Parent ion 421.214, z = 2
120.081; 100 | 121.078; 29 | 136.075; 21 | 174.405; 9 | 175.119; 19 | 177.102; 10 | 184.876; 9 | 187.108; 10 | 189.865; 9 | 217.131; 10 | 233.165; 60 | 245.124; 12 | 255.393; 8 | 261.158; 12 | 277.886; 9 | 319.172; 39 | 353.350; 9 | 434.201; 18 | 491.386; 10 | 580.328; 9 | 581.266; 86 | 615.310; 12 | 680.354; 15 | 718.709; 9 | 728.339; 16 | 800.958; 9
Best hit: LFFDGSR (confident, 99%)
Modifications: none
Elemental formula: C39H56N10O11
Theoretical neutral mass: 840.4130 Da
Bonds covered: 5 of 6
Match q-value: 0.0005
From protein: GDSL esterase/lipase (LOC112277241, A0A2K1LB05)
Location: 359-365
Organism: Physcomitrium patens
Residues whose order the peaks leave open: G5-S6
Peak identities: 175.119 (y1); 319.172 (y3); 434.201 (y4); 581.266 (y5); 728.339 (y6); 261.158 (b2); 245.124 (y2-NH3); 233.165 (a2); 120.081 (imm. F)

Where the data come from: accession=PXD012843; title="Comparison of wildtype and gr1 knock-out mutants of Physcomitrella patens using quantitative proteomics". Species: Physcomitrium patens. Experimental condition: material: protonema; treatment: high light; time: 1 h; mixed genotypes: wild type background (plastid roGFP2 sensor line) and gr1 knockout. Digestion was done with trypsin. The mass spectrometer used was Q Exactive, with HCD as the fragmentation method.